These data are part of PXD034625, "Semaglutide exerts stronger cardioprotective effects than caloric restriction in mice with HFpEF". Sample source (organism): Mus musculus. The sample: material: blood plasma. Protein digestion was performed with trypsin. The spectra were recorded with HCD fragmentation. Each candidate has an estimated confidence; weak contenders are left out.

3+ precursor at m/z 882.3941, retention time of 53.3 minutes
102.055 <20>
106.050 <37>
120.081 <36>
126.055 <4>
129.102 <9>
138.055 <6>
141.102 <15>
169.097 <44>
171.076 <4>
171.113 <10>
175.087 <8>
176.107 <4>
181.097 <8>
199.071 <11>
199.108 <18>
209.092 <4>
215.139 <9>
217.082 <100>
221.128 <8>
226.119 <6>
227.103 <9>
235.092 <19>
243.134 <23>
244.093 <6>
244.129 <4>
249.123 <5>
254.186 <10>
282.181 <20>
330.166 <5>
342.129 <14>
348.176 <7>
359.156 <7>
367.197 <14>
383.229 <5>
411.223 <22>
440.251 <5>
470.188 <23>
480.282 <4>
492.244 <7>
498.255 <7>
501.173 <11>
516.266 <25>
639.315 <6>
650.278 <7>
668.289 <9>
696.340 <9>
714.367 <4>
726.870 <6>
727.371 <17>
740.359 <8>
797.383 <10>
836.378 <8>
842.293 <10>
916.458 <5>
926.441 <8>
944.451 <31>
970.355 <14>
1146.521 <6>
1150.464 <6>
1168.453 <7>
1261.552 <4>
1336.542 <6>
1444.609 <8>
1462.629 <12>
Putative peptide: FTDKFTGFW[Oxidation]DSNPEDQPTPAIES
How sure: 90%
Runners-up: none in contention
Precursor error: -0.0 ppm
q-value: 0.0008
From protein: Apolipoprotein C-III (Apoc3, P33622)
Protein positions: 77-99
Organism: Mus musculus
Fragment ions:
102.055 → E immonium
106.050 → y1
120.081 → F immonium
141.102 → int. PA-28
169.097 → int. PA
171.113 → int. PT-28
181.097 → int. PT-18
199.108 → int. PT
209.092 → int. PE-18
215.139 → int. IE-28
217.082 → y2-18
221.128 → a2
226.119 → int. QP
227.103 → int. PE
235.092 → y2
243.134 → int. IE
244.093 → int. DQ
244.129 → int. DK
249.123 → b2
282.181 → int. PAI
330.166 → y3-18
342.129 → int. PED
348.176 → y3
367.197 → int. PTPA
383.229 → int. TPAI
411.223 → int. PAIE
470.188 → int. PEDQ
480.282 → int. PTPAI
492.244 → b4
498.255 → y5-18
516.266 → y5
639.315 → b5
668.289 → int. PEDQPT
714.367 → y7
740.359 → b6
797.383 → b7
916.458 → a8
926.441 → b8-18
944.451 → b8
1146.521 → b9
1261.552 → b10
1444.609 → b12-18
1462.629 → b12